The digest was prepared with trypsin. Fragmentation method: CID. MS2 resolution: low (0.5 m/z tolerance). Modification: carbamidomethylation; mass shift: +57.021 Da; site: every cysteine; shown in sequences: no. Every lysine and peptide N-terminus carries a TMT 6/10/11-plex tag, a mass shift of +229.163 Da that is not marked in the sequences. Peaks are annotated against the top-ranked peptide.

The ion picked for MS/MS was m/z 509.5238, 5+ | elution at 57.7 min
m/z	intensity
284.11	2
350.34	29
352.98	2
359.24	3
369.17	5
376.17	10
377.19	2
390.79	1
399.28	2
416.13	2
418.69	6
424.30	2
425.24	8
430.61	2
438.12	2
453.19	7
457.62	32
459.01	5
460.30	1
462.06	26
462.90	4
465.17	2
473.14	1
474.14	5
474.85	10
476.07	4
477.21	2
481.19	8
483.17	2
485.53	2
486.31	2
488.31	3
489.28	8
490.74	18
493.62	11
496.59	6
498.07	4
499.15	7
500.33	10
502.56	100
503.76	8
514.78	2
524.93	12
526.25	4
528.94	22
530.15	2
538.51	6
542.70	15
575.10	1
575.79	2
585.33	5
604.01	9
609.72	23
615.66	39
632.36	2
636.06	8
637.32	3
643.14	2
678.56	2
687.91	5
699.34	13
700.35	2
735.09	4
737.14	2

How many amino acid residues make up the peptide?
Number of residues: 16.

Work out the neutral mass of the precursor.
The calculation (m/z − 1.00728) × 5 returns 2542.583 Da.

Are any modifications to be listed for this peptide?
No modification to report.

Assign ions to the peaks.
{"376.17": "y1 +K", "489.28": "y2 +L", "699.34": "y4 +PI", "350.34": "y4++", "528.94": "y5++ +K", "524.93": "b7++", "637.32": "b9++ +PQ", "687.91": "b10++ +T", "615.66": "b12+++ +IK", "377.19": "y1 iso1", "700.35": "y4 iso1"}

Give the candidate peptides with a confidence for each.
1. EPRPPLEPQTIKPILK [confident, 99%]

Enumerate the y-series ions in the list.
y1, y2, y4 and y5.